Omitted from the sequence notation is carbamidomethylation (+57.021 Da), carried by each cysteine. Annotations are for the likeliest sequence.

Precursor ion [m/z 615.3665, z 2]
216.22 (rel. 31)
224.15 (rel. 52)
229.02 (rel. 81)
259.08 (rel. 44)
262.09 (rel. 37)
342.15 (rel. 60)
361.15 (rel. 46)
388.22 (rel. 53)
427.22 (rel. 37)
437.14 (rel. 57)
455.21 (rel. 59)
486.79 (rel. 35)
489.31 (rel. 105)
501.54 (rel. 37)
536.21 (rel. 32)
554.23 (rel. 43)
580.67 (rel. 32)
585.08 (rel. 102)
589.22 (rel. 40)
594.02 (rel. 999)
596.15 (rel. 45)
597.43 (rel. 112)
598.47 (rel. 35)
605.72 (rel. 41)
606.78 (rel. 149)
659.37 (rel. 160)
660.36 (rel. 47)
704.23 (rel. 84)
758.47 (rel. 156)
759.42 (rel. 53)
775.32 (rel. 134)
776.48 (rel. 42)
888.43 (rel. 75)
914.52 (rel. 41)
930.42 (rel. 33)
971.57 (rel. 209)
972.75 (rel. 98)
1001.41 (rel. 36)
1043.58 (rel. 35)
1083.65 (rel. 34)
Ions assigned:
- y2 +DK, 262.09
- y3 +V, 361.15
- y4 +K, 489.31
- y6 +GI, 659.37
- y7 +V, 758.47
- y9 +GV, 914.52
- y10 +G, 971.57
- b2 +SK(+43.01), 259.08
- b11, 1083.65
- b5-NH3, 455.21
- b6-NH3, 554.23
- y6 M+1, 660.36
- y7 M+1, 759.42
- y10 M+1, 972.75
What it could be: {"SK(+43.01)GGVVGIKVDK": "55%", "(+43.01)-SKGGVVGIKVDK": "30%"}
Positional isomers that this scan does not fully resolve.

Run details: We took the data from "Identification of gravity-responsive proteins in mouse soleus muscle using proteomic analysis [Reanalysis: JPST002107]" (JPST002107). Sampled organism(s): Mus musculus. Conditions of this sample: strain: C57BL/6J; material: soleus muscle; treatment: spaceflight. The digest was prepared with trypsin. For these measurements the instrument was LTQ Orbitrap Elite. Low-resolution MS/MS; allow 0.5 m/z on fragment masses.